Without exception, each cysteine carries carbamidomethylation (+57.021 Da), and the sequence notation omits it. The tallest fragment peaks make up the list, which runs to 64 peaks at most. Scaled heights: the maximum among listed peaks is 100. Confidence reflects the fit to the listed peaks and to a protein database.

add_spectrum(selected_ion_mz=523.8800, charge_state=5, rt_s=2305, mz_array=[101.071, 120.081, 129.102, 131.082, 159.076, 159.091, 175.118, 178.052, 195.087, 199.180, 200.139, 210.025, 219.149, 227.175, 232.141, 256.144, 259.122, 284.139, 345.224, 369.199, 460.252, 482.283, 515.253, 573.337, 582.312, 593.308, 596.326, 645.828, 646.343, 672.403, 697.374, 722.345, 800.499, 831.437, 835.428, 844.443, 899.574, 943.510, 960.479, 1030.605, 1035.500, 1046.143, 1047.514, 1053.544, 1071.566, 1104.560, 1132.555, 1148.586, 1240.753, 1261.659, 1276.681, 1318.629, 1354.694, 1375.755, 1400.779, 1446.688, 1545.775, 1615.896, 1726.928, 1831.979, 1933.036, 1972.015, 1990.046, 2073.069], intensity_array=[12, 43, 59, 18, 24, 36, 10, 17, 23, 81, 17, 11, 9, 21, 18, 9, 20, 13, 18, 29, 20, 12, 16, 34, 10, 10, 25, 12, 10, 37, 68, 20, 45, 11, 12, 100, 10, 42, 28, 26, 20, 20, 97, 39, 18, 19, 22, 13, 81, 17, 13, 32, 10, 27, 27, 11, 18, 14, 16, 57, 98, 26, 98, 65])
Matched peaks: 175.118 [y1] | 232.141 [y2] | 369.199 [y3] | 482.283 [y4] | 596.326 [y5] | 697.374 [y6] | 844.443 [y7] | 943.510 [y8] | 1071.566 [y9] | 1354.694 [y11] | 227.175 [b2] | 1261.659 [b12] | 199.180 [a2] | 101.071 [immonium Q] | 120.081 [immonium F] | 159.091 [immonium W]
Ranking: {"IIGGQKAKM(+15.99)GNFPWQVFTNIHGR": "very strong"}
Modified residues: oxidation on M9; Elemental formula: C119H183N35O30S; Calculated monoisotopic mass: 2614.3591 Da; Error: +1.7 ppm; Matched intensity: 29%; Species: Homo sapiens; Stretches of unproven order: G3-F12, P13-W14

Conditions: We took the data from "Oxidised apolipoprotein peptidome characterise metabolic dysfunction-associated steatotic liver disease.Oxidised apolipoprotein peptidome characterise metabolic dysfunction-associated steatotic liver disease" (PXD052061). Organism: Homo sapiens. The sample: material: serum. Prep note: protease digestion skipped. Run on Q Exactive.